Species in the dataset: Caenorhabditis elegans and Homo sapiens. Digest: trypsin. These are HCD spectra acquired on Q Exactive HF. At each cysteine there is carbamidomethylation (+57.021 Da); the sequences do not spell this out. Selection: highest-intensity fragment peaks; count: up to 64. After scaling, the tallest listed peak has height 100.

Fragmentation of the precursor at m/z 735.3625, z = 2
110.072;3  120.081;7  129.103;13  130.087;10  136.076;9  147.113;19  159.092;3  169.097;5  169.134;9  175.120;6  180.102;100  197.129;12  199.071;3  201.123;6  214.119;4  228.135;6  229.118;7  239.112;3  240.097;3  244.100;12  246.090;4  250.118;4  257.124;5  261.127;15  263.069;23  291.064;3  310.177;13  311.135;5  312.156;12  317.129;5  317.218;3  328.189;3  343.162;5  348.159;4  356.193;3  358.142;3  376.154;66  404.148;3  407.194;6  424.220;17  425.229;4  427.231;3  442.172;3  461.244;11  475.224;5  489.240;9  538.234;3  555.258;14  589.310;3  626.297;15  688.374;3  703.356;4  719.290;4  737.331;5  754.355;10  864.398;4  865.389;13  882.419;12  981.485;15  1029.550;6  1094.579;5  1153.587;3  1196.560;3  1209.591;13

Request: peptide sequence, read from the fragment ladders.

Converting the precursor at m/z 735.3625 (2+) to neutral mass gives 1468.710 Da.

y series, read from the C-terminus, beginning at water plus a proton (19.018):
y1 147.113: +128.095 = K
y2 310.177: +163.064 = Y
y3 424.220: +114.043 = N
y4 555.258: +131.038 = M
y5 626.297: +71.039 = A
y6 754.355: +128.058 = Q
y7 882.419: +128.064 = Q
y8 981.485: +99.066 = V
y10 1209.591: +228.106 = perhaps D + L/I, or E + V, or M + P (order unknown)
The whole peptide (MH+) lies 260.13 above the last y ion, matching perhaps L/I + M(+15.99), or P + Y (order unknown)

Series: b; read from: N-terminus; start: a proton (1.007):
b2 261.127: +260.120 = perhaps L/I + M(+15.99), or P + Y (order unknown)
b3 376.154: +115.027 = D
b4 489.240: +113.086 = L/I

The steps fix [260.120]DLVQQAMNYK, where a mass stands for residues that they leave open. L is written for L/I.

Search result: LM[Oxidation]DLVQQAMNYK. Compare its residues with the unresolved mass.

260.120 = LM[Oxidation] (calculated 260.119)
Calculated mass 1468.705 Da; observed 1468.710 Da.

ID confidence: 99%
Ion assignments: y1-H2O = 129.103; y1-NH3 = 130.087; Y immonium = 136.076; y1 = 147.113; b2-CH4SO = 197.129; int DL-CO = 201.123; int VQ = 228.135; int DL = 229.118; int MN = 246.090; int QQ = 257.124; b2 = 261.127; int M[Oxidation]D = 263.069; y2 = 310.177; b3-CH4SO = 312.156; int AMN = 317.129; int DLV = 328.189; a3 = 348.159; int VQQ = 356.193; b3-H2O = 358.142; b3 = 376.154; y3-NH3 = 407.194; y3 = 424.220; int VQQA = 427.231; a4 = 461.244; int M[Oxidation]DLV = 475.224; b4 = 489.240; y4-NH3 = 538.234; y4 = 555.258; y5 = 626.297; y6-NH3 = 737.331; y6 = 754.355; y7-NH3 = 865.389; y7 = 882.419; y8 = 981.485; y10 = 1209.591
Another precursor seems to contribute: VNEVNQVVLWDR (2+), giving y1 = 175.120; b2 = 214.119; b3 = 343.162; y4 = 589.310; y5 = 688.374; y8 = 1029.550